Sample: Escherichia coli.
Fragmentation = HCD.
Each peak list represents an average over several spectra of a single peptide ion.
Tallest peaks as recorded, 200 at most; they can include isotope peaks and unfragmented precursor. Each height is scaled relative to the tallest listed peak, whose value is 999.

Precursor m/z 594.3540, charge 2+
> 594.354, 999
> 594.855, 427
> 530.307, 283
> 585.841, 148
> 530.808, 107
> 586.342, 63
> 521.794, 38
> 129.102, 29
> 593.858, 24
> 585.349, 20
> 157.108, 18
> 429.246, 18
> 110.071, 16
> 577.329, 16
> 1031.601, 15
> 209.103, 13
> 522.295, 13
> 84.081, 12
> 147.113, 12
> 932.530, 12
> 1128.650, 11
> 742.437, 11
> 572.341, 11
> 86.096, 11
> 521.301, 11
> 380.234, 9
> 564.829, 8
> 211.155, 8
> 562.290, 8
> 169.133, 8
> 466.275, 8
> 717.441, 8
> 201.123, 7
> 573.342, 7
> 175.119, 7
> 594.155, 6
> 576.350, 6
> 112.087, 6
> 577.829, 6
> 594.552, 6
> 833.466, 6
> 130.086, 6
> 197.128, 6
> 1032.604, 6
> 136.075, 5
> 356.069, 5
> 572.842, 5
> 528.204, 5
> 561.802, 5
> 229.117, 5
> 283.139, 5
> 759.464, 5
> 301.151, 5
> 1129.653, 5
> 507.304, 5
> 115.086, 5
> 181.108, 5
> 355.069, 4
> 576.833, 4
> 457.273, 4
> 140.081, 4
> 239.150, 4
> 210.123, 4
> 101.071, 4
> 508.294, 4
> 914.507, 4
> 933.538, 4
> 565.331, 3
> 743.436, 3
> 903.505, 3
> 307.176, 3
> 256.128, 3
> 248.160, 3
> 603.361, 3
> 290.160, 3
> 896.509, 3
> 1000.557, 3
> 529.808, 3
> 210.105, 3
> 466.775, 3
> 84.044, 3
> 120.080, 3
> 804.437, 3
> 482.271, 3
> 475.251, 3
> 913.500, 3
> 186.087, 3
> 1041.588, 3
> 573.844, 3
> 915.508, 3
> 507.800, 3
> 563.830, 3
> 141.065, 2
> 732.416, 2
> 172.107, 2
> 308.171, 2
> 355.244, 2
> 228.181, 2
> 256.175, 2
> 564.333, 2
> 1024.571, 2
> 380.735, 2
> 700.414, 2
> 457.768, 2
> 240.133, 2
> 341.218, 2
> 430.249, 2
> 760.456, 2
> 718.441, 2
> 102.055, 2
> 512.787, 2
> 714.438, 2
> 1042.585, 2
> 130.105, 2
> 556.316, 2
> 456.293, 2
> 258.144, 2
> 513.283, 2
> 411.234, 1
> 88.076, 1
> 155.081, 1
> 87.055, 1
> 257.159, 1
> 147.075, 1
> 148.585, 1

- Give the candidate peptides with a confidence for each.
  #1 RVVTFRPGQK (confidence 99%)

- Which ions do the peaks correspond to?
  imm(Q-NH3) (84.044) | imm(K-NH3) (84.081) | imm(Q) (101.071) | imm(R-NH3) (112.087) | imm(F) (120.080) | y1-H2O+ (129.102) | y1-NH3+ (130.086) | y1-H2O+ isotope (130.105) | y1+ (147.113) | a2+ (228.181) | b2-NH3+ (239.150) | b2+ (256.175) | y2-H2O+ (257.159) | y2-NH3+ (258.144) | PGQ internal (283.139) | b3+ (355.244) | b6++ (380.234) | b6++ isotope (380.735) | y4-H2O+ (411.234) | y4+ (429.246) | y4+ isotope (430.249) | b4+ (456.293) | b8++ (457.273) | y8-H2O++ (457.768) | y9-H2O++ (507.304) | y9-H2O++ isotope (507.800) | b9-NH3++ (512.787) | b9-NH3++ isotope (513.283) | b9++ (521.301) | y5+ (585.349) | parent-NH3++ (585.841) | parent-NH3++ isotope (586.342) | parent++ (594.354) | parent++ isotope (594.855) | b5+ (603.361) | y6+ (732.416) | b6-NH3+ (742.437) | b6-NH3+ isotope (743.436) | b6+ (759.464) | b6+ isotope (760.456) | y7+ (833.466) | b8-NH3+ (896.509) | y8+ (932.530) | y8+ isotope (933.538) | b9-NH3+ (1024.571) | y9+ (1031.601) | y9+ isotope (1032.604) | b9+ (1041.588) | b9+ isotope (1042.585)

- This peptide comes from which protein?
  Integration host factor subunit alpha (ihfA, P0A6X7), residues 77 to 86.

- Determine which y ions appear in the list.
  y1, y4, y5, y6, y7, y8 and y9.

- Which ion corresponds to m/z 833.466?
  What appears at m/z 833.466 is y7+, namely the last 7 residues (TFRPGQK), charge 1+.